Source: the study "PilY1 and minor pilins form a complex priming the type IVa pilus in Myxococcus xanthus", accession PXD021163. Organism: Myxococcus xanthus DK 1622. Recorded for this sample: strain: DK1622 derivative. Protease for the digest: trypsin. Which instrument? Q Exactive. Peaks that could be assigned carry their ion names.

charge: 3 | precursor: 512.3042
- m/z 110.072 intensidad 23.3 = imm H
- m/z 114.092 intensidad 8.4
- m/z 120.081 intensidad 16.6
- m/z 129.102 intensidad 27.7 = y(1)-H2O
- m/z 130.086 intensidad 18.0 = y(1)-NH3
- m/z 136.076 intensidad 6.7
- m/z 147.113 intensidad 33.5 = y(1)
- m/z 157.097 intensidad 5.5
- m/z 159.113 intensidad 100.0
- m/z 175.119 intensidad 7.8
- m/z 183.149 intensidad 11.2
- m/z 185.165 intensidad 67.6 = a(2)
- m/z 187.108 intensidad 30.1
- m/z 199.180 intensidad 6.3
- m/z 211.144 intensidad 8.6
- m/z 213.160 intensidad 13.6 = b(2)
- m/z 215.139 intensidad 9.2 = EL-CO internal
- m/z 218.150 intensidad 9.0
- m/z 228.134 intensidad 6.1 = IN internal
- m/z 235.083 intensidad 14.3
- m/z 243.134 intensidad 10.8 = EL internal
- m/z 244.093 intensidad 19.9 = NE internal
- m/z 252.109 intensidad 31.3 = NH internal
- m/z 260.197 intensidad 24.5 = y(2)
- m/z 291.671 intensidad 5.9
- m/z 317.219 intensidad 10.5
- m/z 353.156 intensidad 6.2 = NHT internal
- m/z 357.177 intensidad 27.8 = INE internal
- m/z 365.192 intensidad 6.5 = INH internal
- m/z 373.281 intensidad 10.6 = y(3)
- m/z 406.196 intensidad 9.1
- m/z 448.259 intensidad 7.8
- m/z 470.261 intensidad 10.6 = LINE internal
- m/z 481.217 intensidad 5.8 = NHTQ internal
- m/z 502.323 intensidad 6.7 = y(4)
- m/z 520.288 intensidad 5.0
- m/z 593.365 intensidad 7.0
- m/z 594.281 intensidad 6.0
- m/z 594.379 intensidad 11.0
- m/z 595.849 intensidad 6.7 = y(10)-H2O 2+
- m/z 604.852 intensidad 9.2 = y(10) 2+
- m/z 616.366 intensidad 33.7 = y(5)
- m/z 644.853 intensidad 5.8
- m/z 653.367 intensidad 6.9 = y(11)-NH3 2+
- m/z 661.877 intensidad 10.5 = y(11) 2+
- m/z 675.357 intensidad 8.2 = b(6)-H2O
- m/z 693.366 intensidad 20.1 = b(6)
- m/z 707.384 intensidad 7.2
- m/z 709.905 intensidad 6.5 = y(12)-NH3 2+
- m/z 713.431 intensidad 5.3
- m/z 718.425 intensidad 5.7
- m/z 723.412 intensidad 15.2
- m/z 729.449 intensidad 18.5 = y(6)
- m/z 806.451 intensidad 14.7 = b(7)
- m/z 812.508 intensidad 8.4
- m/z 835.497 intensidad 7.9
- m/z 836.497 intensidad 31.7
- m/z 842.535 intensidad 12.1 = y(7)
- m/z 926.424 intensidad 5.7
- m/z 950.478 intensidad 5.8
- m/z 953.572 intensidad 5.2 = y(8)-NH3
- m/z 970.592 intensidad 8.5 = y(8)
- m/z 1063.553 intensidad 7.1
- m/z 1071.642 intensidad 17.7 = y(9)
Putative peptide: VINHTQLINELLK
Est. probability: 0.99
PTMs: none | Backbone bonds with an ion: 11 of 12 | Protein: Iron-sulfur cluster binding protein (MXAN_0286, Q1DFK7) | Protein's organism: Myxococcus xanthus | Neutral mass: 1533.891 Da | Residues the ladder does not order: V1-I2